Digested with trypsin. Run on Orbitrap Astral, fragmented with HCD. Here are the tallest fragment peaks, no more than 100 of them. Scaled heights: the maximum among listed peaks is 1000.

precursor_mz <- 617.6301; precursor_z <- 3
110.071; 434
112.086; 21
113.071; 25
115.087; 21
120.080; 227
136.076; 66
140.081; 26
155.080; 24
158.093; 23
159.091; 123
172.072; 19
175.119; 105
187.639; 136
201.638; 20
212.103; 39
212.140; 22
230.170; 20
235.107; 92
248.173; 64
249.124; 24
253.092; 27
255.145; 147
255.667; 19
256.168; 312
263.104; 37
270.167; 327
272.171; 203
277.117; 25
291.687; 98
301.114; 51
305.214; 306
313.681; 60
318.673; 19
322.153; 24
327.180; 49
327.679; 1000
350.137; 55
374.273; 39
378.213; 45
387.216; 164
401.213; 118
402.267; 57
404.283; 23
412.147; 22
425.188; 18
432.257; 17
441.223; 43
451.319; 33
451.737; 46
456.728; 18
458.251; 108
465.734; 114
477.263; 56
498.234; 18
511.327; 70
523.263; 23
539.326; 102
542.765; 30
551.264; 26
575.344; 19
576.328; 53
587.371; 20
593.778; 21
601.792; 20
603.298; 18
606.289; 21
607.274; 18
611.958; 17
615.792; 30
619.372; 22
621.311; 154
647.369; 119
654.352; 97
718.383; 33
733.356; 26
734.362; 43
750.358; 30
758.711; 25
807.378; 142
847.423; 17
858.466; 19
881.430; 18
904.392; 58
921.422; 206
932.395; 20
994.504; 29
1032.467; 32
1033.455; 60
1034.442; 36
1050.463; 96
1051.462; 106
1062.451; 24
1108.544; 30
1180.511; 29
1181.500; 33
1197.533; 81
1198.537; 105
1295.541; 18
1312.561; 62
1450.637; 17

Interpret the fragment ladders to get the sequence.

The precursor appears at m/z 617.6301 with charge 3+; its neutral mass is 1849.868 Da.

Reading from the C-terminal end, the y series starts at water plus a proton (19.018):
y1 175.119: +156.101 = R
y2 272.171: +97.052 = P
y3 458.251: +186.080 = W
y4 621.311: +163.060 = Y
y5 750.358: +129.047 = E
y6 807.378: +57.020 = G
y7 921.422: +114.044 = N
y8 1050.463: +129.041 = E
y9 1197.533: +147.070 = F
y10 1312.561: +115.028 = D
From the last y ion up to MH+: 538.31 = a gap that could be A + Y, or F + S, or H + P, after taking off the terminal +304.21

b series | from N-terminus | start H+ (1.007):
b1 402.267: +401.260 = P with the terminal +304.21
b2 539.326: +137.059 = H
b3 654.352: +115.026 = D

Spectrum assigned to (+304.21)-PHDFENGEYWPR (calc. 1849.871 Da).

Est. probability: 99%
Interpreted peaks:
327.68,b3++
110.07,H immonium
270.17,b2++
305.21,tag ion
120.08,F immonium
921.42,y7
272.17,y2
621.31,y4
255.15,y2-NH3
807.38,y6
159.09,W immonium
401.21,b4++
465.73,b5++
458.25,y3
1051.46,y8 iso1
175.12,y1
1198.54,y9 iso1
539.33,b2
654.35,b3
1050.46,y8
235.11,int(DF-CO)
1197.53,y9
511.33,a2
136.08,Y immonium
1312.56,y10
904.39,y7-NH3
402.27,b1
350.14,int(GEY)
301.11,int(ENG)
441.22,y3-NH3
374.27,a1
263.10,int(DF)
750.36,y5
615.79,b8++
1180.51,y9-NH3
253.09,int(HD)
551.26,b7++
277.12,int(FE)
249.12,int(FE-CO)
158.09,y1-NH3
112.09,R-NH3 immonium
318.67,b3-H2O++
172.07,int(NG)
456.73,b5-H2O++
607.27,b8-NH3++
1295.54,y10-NH3
611.96,parent-NH3+++